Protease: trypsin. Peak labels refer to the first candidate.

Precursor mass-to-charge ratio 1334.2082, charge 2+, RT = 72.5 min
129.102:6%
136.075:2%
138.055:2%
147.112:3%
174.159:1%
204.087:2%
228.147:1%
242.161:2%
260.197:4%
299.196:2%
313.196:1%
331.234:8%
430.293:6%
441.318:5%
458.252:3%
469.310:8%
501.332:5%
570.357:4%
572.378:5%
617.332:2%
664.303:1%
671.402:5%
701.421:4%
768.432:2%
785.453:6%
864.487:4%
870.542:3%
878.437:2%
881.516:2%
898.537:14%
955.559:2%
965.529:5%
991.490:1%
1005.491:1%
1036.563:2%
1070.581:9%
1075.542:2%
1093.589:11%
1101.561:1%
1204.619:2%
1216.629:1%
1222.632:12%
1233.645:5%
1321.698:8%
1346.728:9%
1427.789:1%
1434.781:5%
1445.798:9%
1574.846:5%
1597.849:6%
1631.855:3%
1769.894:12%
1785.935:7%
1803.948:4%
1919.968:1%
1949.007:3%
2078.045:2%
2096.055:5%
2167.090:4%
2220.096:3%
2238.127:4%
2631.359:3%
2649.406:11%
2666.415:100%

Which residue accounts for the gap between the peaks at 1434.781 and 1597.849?
The residue mass of tyrosine (Y) is 163.063, which matches the gap of 163.068.

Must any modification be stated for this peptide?
None to report.

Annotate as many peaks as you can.
y1 147.112
y2 260.197
y3 331.234
y5 501.332
y6 572.378
y7 701.421
y8 864.487
y9 965.529
y10 1036.563
y11 1093.589
y12 1222.632
y13 1321.698
y14 1434.781
y15 1597.849
y17 1769.894
b5 469.310
b6 570.357
b7 671.402
b8 785.453
b9 898.537
b10 955.559
b11 1070.581
b12 1233.645
b13 1346.728
b14 1445.798
b15 1574.846
b16 1631.855
b18 1803.948
b20 2096.055
b21 2167.090
b22 2238.127
b24++ 1204.619
y1-H2O 129.102
b8-NH3 768.432
b9-NH3 881.516
b12-NH3 1216.629
b14-H2O 1427.789
b18-H2O 1785.935
b19-H2O 1949.007
b20-H2O 2078.045
b21-NH3++ 1075.542
b22-H2O 2220.096
a5 441.318
a9 870.542
imm(Y) 136.075

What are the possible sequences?
KVAGITTNIGDYLVEGATYEAAVALK - very likely, 90%

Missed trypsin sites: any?
The chain stayed uncut after K1, which makes 1.

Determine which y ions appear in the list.
y1, y2, y3, y5, y6, y7, y8, y9, y10, y11, y12, y13, y14, y15 and y17.

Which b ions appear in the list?
b5, b6, b7, b8, b9, b10, b11, b12, b13, b14, b15, b16, b18, b20, b21, b22 and b24.